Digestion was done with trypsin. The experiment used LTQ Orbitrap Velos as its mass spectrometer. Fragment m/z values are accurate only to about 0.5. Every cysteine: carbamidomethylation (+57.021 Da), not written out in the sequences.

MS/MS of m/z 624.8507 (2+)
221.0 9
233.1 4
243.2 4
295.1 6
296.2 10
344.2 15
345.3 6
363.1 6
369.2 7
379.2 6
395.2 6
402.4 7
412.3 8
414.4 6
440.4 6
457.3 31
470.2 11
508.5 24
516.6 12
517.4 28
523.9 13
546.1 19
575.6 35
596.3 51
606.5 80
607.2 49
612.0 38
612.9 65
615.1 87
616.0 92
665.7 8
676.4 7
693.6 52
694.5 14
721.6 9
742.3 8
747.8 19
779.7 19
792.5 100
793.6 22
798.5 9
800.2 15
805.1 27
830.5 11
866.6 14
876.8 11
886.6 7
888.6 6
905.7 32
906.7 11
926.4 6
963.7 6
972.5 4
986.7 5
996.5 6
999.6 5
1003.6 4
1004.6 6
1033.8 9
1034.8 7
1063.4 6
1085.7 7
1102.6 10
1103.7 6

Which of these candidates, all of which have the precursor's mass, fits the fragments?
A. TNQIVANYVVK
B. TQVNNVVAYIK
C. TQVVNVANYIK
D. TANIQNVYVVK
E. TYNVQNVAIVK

It's A: TNQIVANYVVK. Matching b and y ions: 11 for A, 1 for B, 1 for C, 6 for D and 4 for E.

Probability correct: 99%
Labelled peaks: 344.2 (b3), 440.4 (b4-NH3), 457.3 (b4), 508.5 (y4), 517.4 (y9^2), 616.0 (prec-H2O^2), 676.4 (y6-NH3), 693.6 (y6), 694.5 (y6 iso1), 792.5 (y7), 793.6 (y7 iso1), 886.6 (b8-H2O), 888.6 (y8-NH3), 905.7 (y8), 906.7 (y8 iso1), 986.7 (b9-NH3), 1003.6 (b9), 1033.8 (y9), 1034.8 (y9 iso1), 1085.7 (b10-NH3), 1102.6 (b10), 1103.7 (b10 iso1)